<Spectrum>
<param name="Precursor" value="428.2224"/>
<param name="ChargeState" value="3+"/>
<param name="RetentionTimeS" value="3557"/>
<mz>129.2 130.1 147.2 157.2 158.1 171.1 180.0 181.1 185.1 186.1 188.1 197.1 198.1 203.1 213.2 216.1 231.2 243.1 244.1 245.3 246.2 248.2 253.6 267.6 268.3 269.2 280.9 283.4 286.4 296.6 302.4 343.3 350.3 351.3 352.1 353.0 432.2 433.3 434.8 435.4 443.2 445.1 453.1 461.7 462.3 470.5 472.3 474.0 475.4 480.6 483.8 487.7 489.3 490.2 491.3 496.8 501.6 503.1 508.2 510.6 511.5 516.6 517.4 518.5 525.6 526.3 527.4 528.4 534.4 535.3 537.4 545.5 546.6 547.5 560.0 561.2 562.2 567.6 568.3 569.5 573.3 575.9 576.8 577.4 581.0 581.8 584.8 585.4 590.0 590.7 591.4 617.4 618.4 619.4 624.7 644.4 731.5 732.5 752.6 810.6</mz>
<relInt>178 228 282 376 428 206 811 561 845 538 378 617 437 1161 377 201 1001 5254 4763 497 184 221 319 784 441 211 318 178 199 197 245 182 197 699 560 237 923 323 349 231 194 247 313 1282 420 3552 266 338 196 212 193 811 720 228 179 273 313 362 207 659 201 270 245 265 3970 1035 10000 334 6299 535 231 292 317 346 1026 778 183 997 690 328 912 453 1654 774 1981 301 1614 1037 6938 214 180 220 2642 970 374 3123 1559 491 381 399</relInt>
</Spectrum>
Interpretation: NTQAHLGEWVK
Reliability: 99%
Competing matches: nothing close
Mods: none
Molecular formula: C57H87N17O17
Theoretical neutral mass: 1281.6466 Da
Precursor error: -0.9 ppm
Bond coverage: 7 of 10
Source protein: D-3-phosphoglycerate dehydrogenase (B9G79_04795, A0A1Z3N641)
Residues: 123-133
Taxon: Bdellovibrio bacteriovorus
Neutral mass: 1281.645 Da
Fragment assignments:
y1	147.2
y3	432.2
y5	618.4
y6	731.5
y8++	470.5
y9++	534.4
y10++	584.8
b2	216.1
b10-H2O++	560.0
y3 M+1	433.3
y5 M+1	619.4
y6 M+1	732.5

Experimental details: Experimental condition: organism: Bdellovibrio bacteriovorus; material: cells; extract: sucrose gradient top fraction (soluble cytosolic proteins); method: LTQ Orbitrap Velos, CID, 120 min stepped gradient. The proteins had been digested by trypsin. Peptide fragmentation: CID. Expect fragment mass errors of up to 0.5 m/z.